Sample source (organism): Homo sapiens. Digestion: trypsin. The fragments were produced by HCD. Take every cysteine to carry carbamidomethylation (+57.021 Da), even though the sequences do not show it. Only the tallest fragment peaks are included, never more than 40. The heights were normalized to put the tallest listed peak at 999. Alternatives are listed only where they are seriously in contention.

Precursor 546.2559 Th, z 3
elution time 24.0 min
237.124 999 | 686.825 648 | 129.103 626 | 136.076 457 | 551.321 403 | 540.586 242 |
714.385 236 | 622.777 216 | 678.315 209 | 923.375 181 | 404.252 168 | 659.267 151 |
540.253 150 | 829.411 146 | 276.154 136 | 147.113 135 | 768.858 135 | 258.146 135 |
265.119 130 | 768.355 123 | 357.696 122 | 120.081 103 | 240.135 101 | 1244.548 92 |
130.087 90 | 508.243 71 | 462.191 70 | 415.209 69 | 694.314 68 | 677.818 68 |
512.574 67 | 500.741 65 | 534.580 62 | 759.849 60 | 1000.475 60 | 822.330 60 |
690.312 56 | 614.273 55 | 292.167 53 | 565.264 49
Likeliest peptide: TYKDEGNDYFKEK (very high)
Monoisotopic mass: 1635.7417 Da; Explained intensity: 92%; Bonds covered: 11 of 12; Observed mass: 1635.746 Da
Assigned peaks: {"F immonium": 120.081, "y1-H2O": 129.103, "y1-NH3": 130.087, "Y immonium": 136.076, "y1": 147.113, "a2": 237.124, "y2-H2O": 258.146, "b2": 265.119, "y2": 276.154, "int(YK)": 292.167, "y5²⁺": 357.696, "y3": 404.252, "y6²⁺": 415.209, "b8²⁺": 462.191, "y8²⁺": 500.741, "b4": 508.243, "y12³⁺": 512.574, "prec-H2O³⁺": 540.253, "prec-NH3³⁺": 540.586, "y4": 551.321, "y9²⁺": 565.264, "y10²⁺": 622.777, "y11-H2O²⁺": 677.818, "y11-NH3²⁺": 678.315, "y11²⁺": 686.825, "y5": 714.385, "y12-NH3²⁺": 759.849, "y12²⁺": 768.355, "y12²⁺ iso1": 768.858, "y6": 829.411, "b8": 923.375, "y8": 1000.475, "y10": 1244.548}